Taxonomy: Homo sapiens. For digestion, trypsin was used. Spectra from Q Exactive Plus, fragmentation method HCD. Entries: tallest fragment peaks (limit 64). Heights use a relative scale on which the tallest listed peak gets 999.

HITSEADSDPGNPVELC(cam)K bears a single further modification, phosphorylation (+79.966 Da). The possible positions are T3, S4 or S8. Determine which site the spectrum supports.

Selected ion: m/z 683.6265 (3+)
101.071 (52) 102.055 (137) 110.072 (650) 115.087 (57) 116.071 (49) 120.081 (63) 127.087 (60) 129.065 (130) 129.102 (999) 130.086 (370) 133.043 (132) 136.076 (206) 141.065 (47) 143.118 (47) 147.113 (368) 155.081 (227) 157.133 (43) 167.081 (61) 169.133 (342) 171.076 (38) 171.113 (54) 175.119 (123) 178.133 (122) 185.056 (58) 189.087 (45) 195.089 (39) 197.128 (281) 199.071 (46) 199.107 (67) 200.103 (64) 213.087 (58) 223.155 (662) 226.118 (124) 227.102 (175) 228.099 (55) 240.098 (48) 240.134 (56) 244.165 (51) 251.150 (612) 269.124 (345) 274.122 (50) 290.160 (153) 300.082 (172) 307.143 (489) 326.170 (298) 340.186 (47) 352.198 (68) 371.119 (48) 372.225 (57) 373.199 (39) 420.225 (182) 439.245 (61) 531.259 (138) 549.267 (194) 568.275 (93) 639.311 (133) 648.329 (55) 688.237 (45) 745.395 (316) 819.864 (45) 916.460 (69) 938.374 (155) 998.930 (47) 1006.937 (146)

Judged by b5 at 568.275 and b6 at 639.311, the fit is to S8 and not to S4. What is seen for b3 at 352.198, b5 at 568.275 and b6 at 639.311 fits S8 and does not fit T3. The location is S8: HITSEADS(ph)DPGNPVELC(cam)K.

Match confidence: very high
Identified fragments:
mz,ion
147.113,y1 +K
307.143,y2 +C(cam)
420.225,y3 +L
549.267,y4 +E
648.329,y5 +V
745.395,y6 +P
373.199,y6++
916.460,y8 +GN
251.150,b2 +HI
352.198,b3 +T
568.275,b5 +SE
639.311,b6 +A
129.102,y1-H2O
130.086,y1-NH3
531.259,y4-H2O
938.374,b9-H3PO4
223.155,a2
127.087,internal PG-CO
155.081,internal PG
169.133,internal PV-CO
171.076,internal TS-H2O
189.087,internal TS
197.128,internal PV
213.087,internal DP
269.124,internal PGN
274.122,internal LC(cam)
326.170,internal PVE
102.055,Imm-E
110.072,Imm-H
133.043,Imm-C(cam)